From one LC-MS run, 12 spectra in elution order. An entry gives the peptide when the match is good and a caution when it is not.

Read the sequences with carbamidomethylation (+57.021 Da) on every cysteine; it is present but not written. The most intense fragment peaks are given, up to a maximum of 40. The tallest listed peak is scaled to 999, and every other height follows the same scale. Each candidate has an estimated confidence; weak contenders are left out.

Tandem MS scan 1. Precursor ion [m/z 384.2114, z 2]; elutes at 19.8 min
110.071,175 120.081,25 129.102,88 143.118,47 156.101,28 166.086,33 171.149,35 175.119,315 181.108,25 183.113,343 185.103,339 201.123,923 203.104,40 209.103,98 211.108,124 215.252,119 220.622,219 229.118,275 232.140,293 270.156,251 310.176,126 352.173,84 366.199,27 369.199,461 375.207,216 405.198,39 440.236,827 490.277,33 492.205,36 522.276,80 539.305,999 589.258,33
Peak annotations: none
ID: none found

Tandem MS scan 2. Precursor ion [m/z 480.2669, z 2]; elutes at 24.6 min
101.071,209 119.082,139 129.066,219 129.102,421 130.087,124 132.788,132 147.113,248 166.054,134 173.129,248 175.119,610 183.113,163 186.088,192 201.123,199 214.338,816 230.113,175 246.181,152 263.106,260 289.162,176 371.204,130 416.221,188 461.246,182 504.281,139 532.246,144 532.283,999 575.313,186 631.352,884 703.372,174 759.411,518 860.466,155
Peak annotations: 175.119 = y1 | 461.246 = y4 | 532.283 = y5 | 631.352 = y6 | 759.411 = y7 | 860.466 = y8 | 201.123 = b2 | 371.204 = y7-H2O++ | 183.113 = b2-H2O | 173.129 = a2 | 186.088 = internal-QG | 230.113 = internal-TQ | 101.071 = immonium Q
ID: VTQVATQGR
Probability: 98%
Mods: none

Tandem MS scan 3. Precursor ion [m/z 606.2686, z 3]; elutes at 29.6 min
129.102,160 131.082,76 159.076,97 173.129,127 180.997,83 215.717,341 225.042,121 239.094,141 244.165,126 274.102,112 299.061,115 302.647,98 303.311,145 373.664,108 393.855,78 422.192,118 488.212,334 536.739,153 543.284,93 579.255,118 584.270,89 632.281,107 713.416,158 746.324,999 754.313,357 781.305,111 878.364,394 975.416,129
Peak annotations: none
ID: no confident match

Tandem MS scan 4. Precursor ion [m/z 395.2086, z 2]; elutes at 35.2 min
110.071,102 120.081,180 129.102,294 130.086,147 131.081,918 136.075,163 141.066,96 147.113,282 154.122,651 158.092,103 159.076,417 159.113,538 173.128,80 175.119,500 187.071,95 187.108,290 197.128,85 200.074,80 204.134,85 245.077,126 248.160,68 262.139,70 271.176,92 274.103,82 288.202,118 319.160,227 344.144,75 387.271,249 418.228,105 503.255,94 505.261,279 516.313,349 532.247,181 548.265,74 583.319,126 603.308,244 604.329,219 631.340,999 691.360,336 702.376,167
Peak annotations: 175.119 = y1 | 288.202 = y2 | 387.271 = y3 | 516.313 = y4 | 631.340 = y5 | 702.376 = y6 | 159.076 = b2 | 274.103 = b3 | 158.092 = y1-NH3 | 271.176 = y2-NH3 | 141.066 = b2-H2O | 131.081 = a2 | 187.071 = internal-AD | 245.077 = internal-DE | 344.144 = internal-DEV
ID: SADEVLR
Probability: 95%
Mods: none

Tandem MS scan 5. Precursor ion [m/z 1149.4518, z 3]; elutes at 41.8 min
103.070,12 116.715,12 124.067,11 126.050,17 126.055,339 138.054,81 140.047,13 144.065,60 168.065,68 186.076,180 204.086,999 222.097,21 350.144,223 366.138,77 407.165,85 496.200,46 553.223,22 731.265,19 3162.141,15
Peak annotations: none
ID: no peptide assigned

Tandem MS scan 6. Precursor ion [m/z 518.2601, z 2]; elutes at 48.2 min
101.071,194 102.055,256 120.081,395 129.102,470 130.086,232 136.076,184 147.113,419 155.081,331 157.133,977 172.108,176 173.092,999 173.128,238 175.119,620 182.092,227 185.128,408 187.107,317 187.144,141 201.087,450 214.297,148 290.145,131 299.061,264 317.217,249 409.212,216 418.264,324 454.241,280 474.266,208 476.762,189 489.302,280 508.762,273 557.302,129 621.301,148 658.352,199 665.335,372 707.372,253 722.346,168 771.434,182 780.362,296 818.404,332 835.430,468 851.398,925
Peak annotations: 175.119 = y1 | 290.145 = y2 | 474.266 = y4 | 621.301 = y5 | 722.346 = y6 | 835.430 = y7 | 201.087 = b2 | 557.302 = y5-CH4SO | 658.352 = y6-CH4SO | 771.434 = y7-CH4SO | 818.404 = y7-NH3 | 409.212 = y7-H2O++ | 173.092 = a2 | 102.055 = immonium E
ID: AELTM(+15.99)AIDR
Probability: 95%
Mods: oxidation on M5

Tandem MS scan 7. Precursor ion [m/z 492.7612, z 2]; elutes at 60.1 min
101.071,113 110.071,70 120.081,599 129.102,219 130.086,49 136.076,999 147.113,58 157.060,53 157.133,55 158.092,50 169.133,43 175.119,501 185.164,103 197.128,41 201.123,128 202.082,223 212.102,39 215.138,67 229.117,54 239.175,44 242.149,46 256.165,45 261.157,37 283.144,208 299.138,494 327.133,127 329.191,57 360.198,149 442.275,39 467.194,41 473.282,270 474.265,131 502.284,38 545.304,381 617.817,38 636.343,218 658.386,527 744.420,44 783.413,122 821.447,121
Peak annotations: 175.119 = y1 | 474.265 = y4 | 545.304 = y5 | 658.386 = y6 | 821.447 = y7 | 327.133 = b2 | 158.092 = y1-NH3 | 299.138 = a2 | 201.123 = internal-VE-CO | 229.117 = internal-VE | 242.149 = internal-AAV | 256.165 = internal-IAA | 136.076 = immonium Y
ID: YYIAAVER
Probability: 90%
Mods: none

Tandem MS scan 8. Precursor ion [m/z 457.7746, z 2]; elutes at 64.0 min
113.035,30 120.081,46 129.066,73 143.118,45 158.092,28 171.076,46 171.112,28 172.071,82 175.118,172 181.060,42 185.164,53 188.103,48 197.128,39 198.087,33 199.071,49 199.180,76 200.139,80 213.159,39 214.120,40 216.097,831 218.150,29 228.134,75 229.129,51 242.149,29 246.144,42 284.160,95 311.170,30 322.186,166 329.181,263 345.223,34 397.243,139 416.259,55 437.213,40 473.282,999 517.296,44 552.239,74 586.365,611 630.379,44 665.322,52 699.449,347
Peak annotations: 175.118 = y1 | 345.223 = y3 | 416.259 = y4 | 473.282 = y5 | 586.365 = y6 | 699.449 = y7 | 216.097 = b2 | 329.181 = b3 | 158.092 = y1-NH3 | 229.129 = y2-NH3 | 198.087 = b2-H2O | 199.071 = b2-NH3 | 311.170 = b3-H2O | 188.103 = a2 | 129.066 = internal-GA | 143.118 = internal-IG-CO | 171.112 = internal-IG | 200.139 = internal-NL-CO | 228.134 = internal-NL | 242.149 = internal-IGA
ID: TNLIGAVAR
Probability: 95%
Mods: none

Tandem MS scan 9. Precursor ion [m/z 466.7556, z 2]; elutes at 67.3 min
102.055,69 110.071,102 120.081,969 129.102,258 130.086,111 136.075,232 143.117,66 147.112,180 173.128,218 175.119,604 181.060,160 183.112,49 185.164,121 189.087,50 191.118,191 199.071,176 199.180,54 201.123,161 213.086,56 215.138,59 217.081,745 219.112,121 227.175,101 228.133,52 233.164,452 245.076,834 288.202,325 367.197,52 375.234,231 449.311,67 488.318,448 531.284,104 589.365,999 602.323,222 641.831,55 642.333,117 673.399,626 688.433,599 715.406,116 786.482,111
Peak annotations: 175.119 = y1 | 288.202 = y2 | 375.234 = y3 | 488.318 = y4 | 589.365 = y5 | 688.433 = y6 | 245.076 = b2 | 217.081 = a2 | 173.128 = internal-VT-CO | 183.112 = internal-VT-H2O | 201.123 = internal-VT | 215.138 = internal-TL | 102.055 = immonium E
ID: DEVTLSLR
Probability: 98%
Mods: none

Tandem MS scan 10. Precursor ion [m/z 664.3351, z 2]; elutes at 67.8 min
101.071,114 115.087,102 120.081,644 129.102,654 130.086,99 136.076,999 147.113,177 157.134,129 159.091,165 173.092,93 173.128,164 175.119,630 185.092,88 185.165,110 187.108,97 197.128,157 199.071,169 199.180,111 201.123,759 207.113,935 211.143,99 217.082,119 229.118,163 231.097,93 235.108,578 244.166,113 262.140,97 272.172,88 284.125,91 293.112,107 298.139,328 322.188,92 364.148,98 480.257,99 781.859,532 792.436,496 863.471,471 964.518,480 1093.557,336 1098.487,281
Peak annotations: 175.119 = y1 | 322.188 = y2 | 792.436 = y7 | 863.471 = y8 | 964.518 = y9 | 1093.557 = y10 | 235.108 = b2 | 364.148 = b3 | 207.113 = a2 | 173.092 = internal-TA | 231.097 = internal-ET | 293.112 = internal-YE | 101.071 = immonium Q | 120.081 = immonium F | 136.076 = immonium Y
ID: AYETAQGTAIFR
Probability: 90%
Mods: none

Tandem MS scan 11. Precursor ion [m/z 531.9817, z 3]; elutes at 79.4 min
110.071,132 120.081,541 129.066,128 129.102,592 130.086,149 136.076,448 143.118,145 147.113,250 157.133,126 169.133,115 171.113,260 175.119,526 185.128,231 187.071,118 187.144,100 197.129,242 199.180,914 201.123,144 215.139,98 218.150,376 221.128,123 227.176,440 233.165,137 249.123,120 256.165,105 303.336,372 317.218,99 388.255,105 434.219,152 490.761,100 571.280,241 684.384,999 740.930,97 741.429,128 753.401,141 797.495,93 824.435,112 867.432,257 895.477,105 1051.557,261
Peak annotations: 147.113 = y1 | 218.150 = y2 | 317.218 = y3 | 388.255 = y4 | 797.495 = y8 | 684.384 = y13++ | 740.930 = y14++ | 227.176 = b2 | 129.102 = y1-H2O | 130.086 = y1-NH3 | 201.123 = y2-NH3 | 199.180 = a2 | 256.165 = internal-AIA | 741.429 = y14++ iso1
ID: LLAIDRDPQAIAVAK
Probability: 95%
Mods: none

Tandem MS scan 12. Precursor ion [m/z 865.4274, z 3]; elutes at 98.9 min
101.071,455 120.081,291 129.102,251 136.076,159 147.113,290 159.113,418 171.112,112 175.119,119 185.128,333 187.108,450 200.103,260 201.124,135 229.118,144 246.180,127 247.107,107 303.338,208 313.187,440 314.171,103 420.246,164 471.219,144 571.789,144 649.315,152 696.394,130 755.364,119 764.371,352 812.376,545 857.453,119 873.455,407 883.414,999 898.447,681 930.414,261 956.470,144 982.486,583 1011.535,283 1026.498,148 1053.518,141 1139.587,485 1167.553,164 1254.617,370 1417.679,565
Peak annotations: 147.113 = y1 | 246.180 = y2 | 649.315 = y6 | 812.376 = y7 | 883.414 = y8 | 982.486 = y9 | 1053.518 = y10 | 1167.553 = y11 | 187.108 = b2 | 930.414 = b9 | 129.102 = y1-H2O | 159.113 = a2 | 314.171 = internal-VVD | 101.071 = immonium Q | 136.076 = immonium Y
ID: SVANSQDIDLVVDANAVAYNSSDVK
Probability: 90%
Mods: none

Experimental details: The digest was prepared with trypsin. Recorded on Q Exactive HF.